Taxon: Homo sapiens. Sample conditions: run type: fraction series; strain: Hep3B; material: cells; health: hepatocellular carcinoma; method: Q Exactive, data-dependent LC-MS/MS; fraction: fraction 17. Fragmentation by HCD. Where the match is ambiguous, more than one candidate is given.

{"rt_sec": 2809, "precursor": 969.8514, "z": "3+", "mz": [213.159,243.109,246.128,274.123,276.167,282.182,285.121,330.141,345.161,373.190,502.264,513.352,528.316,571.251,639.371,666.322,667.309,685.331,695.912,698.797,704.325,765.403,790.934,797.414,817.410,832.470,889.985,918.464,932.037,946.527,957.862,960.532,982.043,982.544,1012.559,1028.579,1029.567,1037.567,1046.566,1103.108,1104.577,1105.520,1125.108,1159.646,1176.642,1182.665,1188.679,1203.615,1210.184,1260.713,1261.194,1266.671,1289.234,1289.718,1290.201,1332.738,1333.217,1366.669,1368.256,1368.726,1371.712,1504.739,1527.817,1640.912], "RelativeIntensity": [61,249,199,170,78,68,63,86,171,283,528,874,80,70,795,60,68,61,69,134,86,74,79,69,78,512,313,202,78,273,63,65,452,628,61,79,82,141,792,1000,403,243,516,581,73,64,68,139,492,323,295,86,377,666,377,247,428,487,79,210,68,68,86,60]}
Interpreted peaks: y4 (513.35); y11 2+ (639.37); y12 2+ +L (695.91); y14 2+ +C(cam)I (832.47); y15 2+ +D (889.99); y16 2+ +L (946.53); y17 2+ +A (982.04); y18 2+ +E (1046.57); y19 2+ +L (1103.11); y20 2+ +L (1159.65); y21 2+ +T (1210.18); b3 +GNA (243.11); b4 +S (330.14); y18-H2O 2+ (1037.57); b7-H2O (571.25); b9-H2O (797.41); int C(cam)I-CO (246.13); int C(cam)I (274.12); y17 2+ 13C (982.54)
Suggested sequence: GNASGTTLLEALDC(cam)ILPPTRPTDKPLR as its M+1 isotope, probability 90%
Modified residues: carbamidomethylation on C14
Elemental formula: C125H212N36O41S
Calculated mass: 2905.5331 Da
Measured neutral mass: 2906.532 Da (M+1 peak)
Order not shown by the fragments: G1-A3, G5-T6, C14-I15, P17-D23, K24-R27